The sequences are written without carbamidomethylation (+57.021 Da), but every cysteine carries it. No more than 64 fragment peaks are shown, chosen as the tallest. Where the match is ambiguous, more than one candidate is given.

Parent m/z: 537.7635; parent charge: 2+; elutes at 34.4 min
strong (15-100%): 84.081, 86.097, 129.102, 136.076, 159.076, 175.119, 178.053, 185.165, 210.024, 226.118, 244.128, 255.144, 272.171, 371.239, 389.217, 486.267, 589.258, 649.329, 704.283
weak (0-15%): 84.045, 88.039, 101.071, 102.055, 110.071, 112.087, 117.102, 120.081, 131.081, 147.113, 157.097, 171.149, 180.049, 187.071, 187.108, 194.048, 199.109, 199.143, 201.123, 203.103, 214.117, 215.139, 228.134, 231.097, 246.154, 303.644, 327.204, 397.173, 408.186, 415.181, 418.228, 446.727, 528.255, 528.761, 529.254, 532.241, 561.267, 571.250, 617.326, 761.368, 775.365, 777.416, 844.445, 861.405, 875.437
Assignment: [-17.0265]-QADKYDVPR
Confidence: high
Alternatives: nothing close
Modified residues: cyclisation to pyroglutamate on the N-terminus; Formula: C47H71N13O16; Calculated mass: 1073.5142 Da; Precursor error: -1.6 ppm; Share of listed intensity explained: 54%; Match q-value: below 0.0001; Source protein: Elongation factor G (fusA, A0A9R0NRC4); Taxon: Amycolatopsis mediterranei
Peak identities: y1 175.119; y2 272.171; y3 371.239; y4 486.267; y5 649.329; y6 777.416; y6^2 389.217; y7^2 446.727; b5 589.258; b6 704.283; y2-NH3 255.144; b4-H2O 408.186; b5-H2O 571.250; a1 84.045; a5 561.267; parent-H2O^2 528.761; parent-NH3^2 529.254; int. AD-CO 159.076; int. AD 187.071; int. DK 244.128; Imm-K-NH3 84.081; Imm-D 88.039; Imm-Q 101.071; Imm-R-NH3 112.087; Imm-Y 136.076

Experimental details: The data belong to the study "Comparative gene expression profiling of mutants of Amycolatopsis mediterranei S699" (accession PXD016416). The biological material was derived from Amycolatopsis mediterranei S699. Conditions of this sample: material: cells. Protein digestion was performed with trypsin. The peptides were measured on Q Exactive.